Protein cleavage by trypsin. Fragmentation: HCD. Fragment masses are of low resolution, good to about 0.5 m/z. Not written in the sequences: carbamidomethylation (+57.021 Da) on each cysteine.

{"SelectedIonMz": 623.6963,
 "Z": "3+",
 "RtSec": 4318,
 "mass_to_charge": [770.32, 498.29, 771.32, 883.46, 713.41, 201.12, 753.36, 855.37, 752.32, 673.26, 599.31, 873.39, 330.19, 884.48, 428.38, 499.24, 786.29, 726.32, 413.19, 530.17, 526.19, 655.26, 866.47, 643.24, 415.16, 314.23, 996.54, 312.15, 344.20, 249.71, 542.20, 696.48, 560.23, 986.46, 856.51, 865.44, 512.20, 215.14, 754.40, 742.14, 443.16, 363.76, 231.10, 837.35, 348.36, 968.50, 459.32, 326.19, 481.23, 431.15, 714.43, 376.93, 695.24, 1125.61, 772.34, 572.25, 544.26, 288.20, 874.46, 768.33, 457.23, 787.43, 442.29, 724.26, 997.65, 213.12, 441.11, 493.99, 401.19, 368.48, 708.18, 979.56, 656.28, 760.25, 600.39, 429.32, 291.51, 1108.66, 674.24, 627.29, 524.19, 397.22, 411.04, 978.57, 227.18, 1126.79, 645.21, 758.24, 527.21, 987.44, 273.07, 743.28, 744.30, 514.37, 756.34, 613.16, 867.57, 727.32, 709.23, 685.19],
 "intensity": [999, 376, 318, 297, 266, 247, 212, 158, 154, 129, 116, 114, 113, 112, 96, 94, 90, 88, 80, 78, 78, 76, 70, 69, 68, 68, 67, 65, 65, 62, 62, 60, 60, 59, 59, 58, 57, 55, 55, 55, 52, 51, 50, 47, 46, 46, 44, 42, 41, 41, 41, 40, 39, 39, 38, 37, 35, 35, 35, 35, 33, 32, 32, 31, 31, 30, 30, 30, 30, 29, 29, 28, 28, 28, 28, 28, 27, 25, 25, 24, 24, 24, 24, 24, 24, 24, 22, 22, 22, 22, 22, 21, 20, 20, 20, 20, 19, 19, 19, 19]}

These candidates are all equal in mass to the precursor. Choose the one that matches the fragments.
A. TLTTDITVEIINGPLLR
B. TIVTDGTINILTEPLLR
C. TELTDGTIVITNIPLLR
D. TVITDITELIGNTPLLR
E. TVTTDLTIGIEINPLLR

It's D: TVITDITELIGNTPLLR. For the b and y ions, the match counts are 10 for A, 11 for B, 12 for C, 19 for D and 6 for E.

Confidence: 99%
Identified fragments:
* 770.32 = y7+
* 498.29 = y4+
* 771.32 = y7+ isotope
* 883.46 = y8+
* 713.41 = y6+
* 201.12 = b2+ or y3++
* 753.36 = y7-NH3+
* 855.37 = b8-H2O+
* 752.32 = y7-H2O+
* 599.31 = y5+
* 873.39 = b8+
* 428.38 = b8-H2O++
* 499.24 = y4+ isotope
* 530.17 = b5+
* 643.24 = b6+
* 415.16 = b4+
* 314.23 = b3+
* 996.54 = y9+
* 986.46 = b9+
* 856.51 = b8-H2O+ isotope
* 512.20 = b5-H2O+
* 754.40 = y7-NH3+ isotope
* 714.43 = y6+ isotope
* 1125.61 = y10+
* 288.20 = y2+
* 874.46 = b8+ isotope
* 997.65 = y9+ isotope
* 401.19 = y3+
* 600.39 = y5+ isotope
* 397.22 = b4-H2O+
* 1126.79 = y10+ isotope
* 987.44 = b9+ isotope